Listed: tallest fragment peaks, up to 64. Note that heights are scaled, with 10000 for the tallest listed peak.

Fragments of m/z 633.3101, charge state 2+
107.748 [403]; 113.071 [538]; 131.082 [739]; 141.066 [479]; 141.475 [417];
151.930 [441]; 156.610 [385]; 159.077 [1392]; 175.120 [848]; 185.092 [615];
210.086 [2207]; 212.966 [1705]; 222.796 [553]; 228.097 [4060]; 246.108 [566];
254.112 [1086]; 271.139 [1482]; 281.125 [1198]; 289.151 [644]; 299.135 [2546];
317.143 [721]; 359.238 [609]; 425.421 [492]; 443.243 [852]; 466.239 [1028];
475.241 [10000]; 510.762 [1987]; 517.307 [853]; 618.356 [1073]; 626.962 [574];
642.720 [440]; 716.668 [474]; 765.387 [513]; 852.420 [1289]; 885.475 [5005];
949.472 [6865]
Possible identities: {"GTSAPSM(+15.99)TSAALR": "99%"}
Modified residues: oxidation on M7; Precursor mass error: -2.0 ppm; Matched intensity: 77%; Bonds covered: 9 of 12; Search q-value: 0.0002; Neutral mass: 1264.606 Da; Residues the ladder does not order: G1-T2, S9-A10, A11-L12
Peak annotations: y9(2+) at 475.24; y9 at 949.47; y9-64 at 885.48; b3-18 at 228.10; b4-18 at 299.14; y10(2+) at 510.76; b2 at 159.08; y8 at 852.42; y6 at 618.36; y9-18(2+) at 466.24; y5 at 517.31; y9-64(2+) at 443.24; y1 at 175.12; a2 at 131.08; b4 at 317.14; a4 at 289.15; internal-PS at 185.09; y3 at 359.24; b3 at 246.11; y7 at 765.39; b2-18 at 141.07

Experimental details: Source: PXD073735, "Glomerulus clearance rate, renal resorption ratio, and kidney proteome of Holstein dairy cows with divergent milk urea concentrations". Sampled organism(s): Bos taurus. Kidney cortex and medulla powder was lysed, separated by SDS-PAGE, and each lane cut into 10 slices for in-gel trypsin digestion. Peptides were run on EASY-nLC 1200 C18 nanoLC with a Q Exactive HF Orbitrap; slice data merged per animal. Sample details: strain: German Holstein; material: kidney cortex and medulla; medium: total mixed ration, 15% crude protein. The protease used was trypsin. Data acquired on Q Exactive HF.